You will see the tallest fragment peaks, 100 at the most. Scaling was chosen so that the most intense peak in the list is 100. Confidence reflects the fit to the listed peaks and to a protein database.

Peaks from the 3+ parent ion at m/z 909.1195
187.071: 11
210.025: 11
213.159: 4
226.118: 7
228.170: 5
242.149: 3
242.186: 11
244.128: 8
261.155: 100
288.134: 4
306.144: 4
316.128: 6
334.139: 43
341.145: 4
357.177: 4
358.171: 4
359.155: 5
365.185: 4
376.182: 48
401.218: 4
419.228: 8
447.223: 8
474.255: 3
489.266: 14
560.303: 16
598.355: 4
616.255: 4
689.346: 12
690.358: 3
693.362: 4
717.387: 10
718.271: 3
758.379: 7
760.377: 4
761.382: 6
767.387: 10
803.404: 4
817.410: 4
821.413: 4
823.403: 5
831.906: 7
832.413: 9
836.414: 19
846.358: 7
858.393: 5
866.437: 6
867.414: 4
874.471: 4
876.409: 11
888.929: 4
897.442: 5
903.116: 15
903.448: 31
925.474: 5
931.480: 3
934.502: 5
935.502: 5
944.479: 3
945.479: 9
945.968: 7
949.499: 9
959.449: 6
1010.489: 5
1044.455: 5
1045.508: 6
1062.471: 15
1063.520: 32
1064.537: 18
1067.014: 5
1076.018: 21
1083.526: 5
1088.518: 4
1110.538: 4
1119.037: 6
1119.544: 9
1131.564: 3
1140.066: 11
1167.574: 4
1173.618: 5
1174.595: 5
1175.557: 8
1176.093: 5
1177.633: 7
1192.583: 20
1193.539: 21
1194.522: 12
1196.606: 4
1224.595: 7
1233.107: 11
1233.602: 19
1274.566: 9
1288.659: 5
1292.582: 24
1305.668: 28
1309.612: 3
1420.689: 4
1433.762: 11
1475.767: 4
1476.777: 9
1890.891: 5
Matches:
* EGFLKGEDGEMVKLENLFEALN[Deamidated]NK (0.98)
Modifications: deamidation on N22
Molecular formula: C120H189N29O41S
Mass error: +1.8 ppm
Share of listed intensity explained: 70%
Protein's organism: Homo sapiens
Measured neutral mass: 2724.337 Da
Residues the ladder does not order: E1-G2, G6-E7, G9-E10, M11-V12, N23-K24
Ion assignments:
- 261.155: y2
- 376.182: y3
- 334.139: b3
- 903.448: precursor-NH3+++
- 1305.668: y11
- 1292.582: b12
- 1076.018: y19++
- 1192.583: y10
- 836.414: y7
- 1233.602: b22++ isotope
- 560.303: y5
- 1062.471: b10
- 903.116: precursor-H2O+++
- 489.266: y4
- 689.346: y6
- 1433.762: y12
- 242.186: int(LK)
- 187.071: b2
- 1140.066: y20++
- 876.409: b8
- 1233.107: b22++
- 717.387: y12++
- 767.387: b14++
- 832.413: b15++ isotope
- 1119.544: b20++ isotope
- 949.499: y8
- 1274.566: b12-H2O
- 1175.557: y10-NH3
- 447.223: b4
- 419.228: a4
- 244.128: y2-NH3
- 831.906: b15++
- 1224.595: b22-NH3++
- 758.379: b14-H2O++
- 761.382: b7
- 1119.037: b20++
- 316.128: b3-H2O
- 359.155: y3-NH3
- 1010.489: b18-NH3++
- 858.393: b8-H2O
- 1044.455: b10-H2O
- 925.474: y16++
- 228.170: int(VK)
- 1083.526: b19++
- 1067.014: y19-H2O++
- 357.177: int(LEN)
- 888.929: b16++
- 1110.538: b20-NH3++
- 1420.689: b13
- 306.144: a3
- 1196.606: y21++
- 358.171: y3-H2O
- 931.480: y8-H2O

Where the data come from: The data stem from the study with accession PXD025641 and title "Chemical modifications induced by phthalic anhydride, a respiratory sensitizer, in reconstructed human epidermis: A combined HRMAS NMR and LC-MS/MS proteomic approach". Species sampled: Homo sapiens. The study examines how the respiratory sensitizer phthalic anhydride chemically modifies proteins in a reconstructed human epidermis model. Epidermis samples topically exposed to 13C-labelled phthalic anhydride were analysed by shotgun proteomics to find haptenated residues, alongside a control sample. Experimental condition: material: reconstructed human epidermis. The peptides come from proteins digested with trypsin. Source instrument: Q Exactive HF.